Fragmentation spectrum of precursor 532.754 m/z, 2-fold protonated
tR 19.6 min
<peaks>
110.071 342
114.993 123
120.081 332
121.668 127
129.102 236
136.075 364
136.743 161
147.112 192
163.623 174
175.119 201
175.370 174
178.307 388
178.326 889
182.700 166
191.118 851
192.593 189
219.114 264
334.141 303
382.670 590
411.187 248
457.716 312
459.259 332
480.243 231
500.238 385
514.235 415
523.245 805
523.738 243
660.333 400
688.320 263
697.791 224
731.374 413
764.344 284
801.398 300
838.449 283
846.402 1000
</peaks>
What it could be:
1. AFDASNPSQK	confident
Chemical formula: C45H69N13O17; Calculated monoisotopic mass: 1063.4934 Da; Neutral mass: 1063.493 Da; Residues the ladder does not order: A1-F2, S5-N6, P7-Q9
Peak identities: 120.081 imm. F; 129.102 y1-H2O+; 147.112 y1+; 191.118 a2+; 219.114 b2+; 334.141 b3+; 459.259 y4+; 660.333 y6+; 731.374 y7+; 846.402 y8+

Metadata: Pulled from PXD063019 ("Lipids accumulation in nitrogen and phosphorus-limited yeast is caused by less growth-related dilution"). Species in the dataset: Yarrowia lipolytica and Rhodotorula toruloides. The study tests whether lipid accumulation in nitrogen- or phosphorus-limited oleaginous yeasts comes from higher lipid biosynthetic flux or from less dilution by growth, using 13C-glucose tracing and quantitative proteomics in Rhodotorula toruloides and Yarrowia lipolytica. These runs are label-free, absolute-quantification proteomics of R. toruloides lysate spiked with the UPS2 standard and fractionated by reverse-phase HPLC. Recorded for this sample: strain: IFO0880; material: cells; method: label-free data-dependent acquisition, Orbitrap Fusion Lumos. The digesting enzyme was trypsin. Fragmentation method: HCD.